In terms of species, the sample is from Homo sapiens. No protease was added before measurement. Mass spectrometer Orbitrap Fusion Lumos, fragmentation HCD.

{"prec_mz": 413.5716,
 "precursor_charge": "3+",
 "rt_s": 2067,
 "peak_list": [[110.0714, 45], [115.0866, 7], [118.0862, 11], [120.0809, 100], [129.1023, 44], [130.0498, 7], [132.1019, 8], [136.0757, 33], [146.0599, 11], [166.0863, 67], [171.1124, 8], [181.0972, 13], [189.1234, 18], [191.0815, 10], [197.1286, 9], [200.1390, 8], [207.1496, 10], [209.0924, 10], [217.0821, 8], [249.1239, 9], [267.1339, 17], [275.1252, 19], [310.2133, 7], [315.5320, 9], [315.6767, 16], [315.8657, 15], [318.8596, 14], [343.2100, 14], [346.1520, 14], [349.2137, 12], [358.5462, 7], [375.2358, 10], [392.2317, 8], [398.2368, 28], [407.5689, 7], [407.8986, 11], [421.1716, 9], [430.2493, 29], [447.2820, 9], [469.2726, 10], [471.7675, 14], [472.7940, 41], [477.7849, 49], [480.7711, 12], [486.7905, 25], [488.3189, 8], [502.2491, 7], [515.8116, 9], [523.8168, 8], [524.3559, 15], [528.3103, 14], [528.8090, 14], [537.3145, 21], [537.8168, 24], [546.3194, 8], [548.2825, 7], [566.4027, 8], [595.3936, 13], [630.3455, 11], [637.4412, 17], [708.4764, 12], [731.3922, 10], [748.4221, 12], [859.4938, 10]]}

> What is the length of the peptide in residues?
The peptide is 10 residues long.

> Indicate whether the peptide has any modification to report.
Yes, namely cyclisation to pyroglutamate on the N-terminus.

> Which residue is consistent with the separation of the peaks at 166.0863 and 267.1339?
Between the peaks lies a gap of 101.0476, matching threonine (T), for which the residue mass is 101.0477.

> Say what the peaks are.
y1+ +F	166.0863
y2+ +T	267.1339
y7++	447.2820
y8++ +H	515.8116
b2+ +(-17.03)-QP	209.0924
b3+ +H	346.1520
b4+ +R	502.2491
b5+ +K	630.3455
b5++	315.6767
b6+ +T	731.3922
b7+ +K	859.4938
b7++	430.2493
b8++ +I	486.7905
b9++ +T	537.3145
y2-H2O+	249.1239
b2-H2O+	191.0815
b8-H2O++	477.7849
b9-H2O++	528.3103
a2+	181.0972
prec-H2O+++	407.5689
prec-NH3+++	407.8986
H immonium	110.0714
F immonium	120.0809
b9-H2O++ isotope	528.8090
b9++ isotope	537.8168

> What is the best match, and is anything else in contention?
(-17.03)-QPHRKTKITF
Certainty: 99%

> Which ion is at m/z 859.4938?
m/z 859.4938 is identified as b7+, representing the first 7 residues (QPHRKTK), charge 1+.